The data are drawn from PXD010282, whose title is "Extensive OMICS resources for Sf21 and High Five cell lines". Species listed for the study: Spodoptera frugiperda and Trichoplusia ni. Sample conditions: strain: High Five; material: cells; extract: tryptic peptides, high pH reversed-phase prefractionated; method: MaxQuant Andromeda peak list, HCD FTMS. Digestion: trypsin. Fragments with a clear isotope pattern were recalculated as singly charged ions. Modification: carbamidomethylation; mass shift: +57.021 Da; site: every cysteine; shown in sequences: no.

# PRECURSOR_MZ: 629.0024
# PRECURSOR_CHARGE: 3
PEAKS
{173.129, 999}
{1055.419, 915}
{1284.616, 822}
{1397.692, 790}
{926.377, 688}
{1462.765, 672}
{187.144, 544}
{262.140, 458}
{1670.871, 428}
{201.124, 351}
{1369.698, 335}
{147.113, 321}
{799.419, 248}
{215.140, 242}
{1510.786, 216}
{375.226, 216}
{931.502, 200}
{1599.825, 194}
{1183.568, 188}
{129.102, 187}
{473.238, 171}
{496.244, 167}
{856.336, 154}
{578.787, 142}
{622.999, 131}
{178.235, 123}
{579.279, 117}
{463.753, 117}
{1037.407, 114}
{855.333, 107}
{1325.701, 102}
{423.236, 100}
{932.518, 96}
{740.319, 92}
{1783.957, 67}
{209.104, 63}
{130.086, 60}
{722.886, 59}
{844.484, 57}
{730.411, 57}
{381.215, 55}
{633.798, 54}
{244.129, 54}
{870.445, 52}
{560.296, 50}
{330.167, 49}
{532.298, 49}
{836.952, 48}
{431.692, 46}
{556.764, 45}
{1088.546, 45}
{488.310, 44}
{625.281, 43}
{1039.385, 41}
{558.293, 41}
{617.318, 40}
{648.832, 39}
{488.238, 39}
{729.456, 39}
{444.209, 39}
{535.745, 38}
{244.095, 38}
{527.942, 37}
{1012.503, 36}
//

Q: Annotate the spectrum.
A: 147.113 [y1 +K], 262.140 [y2 +D], 375.226 [y3 +I], 488.310 [y4 +I], 729.456 [y6 +QL], 844.484 [y7 +D], 931.502 [y8 +S], 1325.701 [y12], 1462.765 [y13 +H], 1599.825 [y14 +H], 1670.871 [y15 +A], 1783.957 [y16 +L], 215.140 [b2 +TL], 423.236 [b4 +AH], 560.296 [b5 +H], 617.318 [b6 +G], 730.411 [b7 +L], 578.787 [b11^2], 1284.616 [b12 +Q], 1397.692 [b13 +L], 1510.786 [b14 +I], 129.102 [y1-18], 130.086 [y1-17], 244.129 [y2-18], 722.886 [y13-18^2], 799.419 [b8-18], 633.798 [b12-18^2], 187.144 [a2], 532.298 [a5], 1369.698 [a13], 622.999 [precursor-18^3], 173.129 [internal-LS-28], 201.124 [internal-LS], 209.104 [internal-AH], 244.095 [internal-DQ], 444.209 [internal-SDQL]

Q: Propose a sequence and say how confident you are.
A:
* TLAHHGLSHSDQLIIDK [99%]

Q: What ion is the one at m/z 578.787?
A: That peak, m/z 578.787, is b11^2: the first 11 residues (TLAHHGLSHSD), charge 2+.

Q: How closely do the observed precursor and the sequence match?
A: theoretical_mz=629.0024; error=0.0 ppm.

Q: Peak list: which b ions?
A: b2, b4, b5, b6, b7, b11, b12, b13 and b14.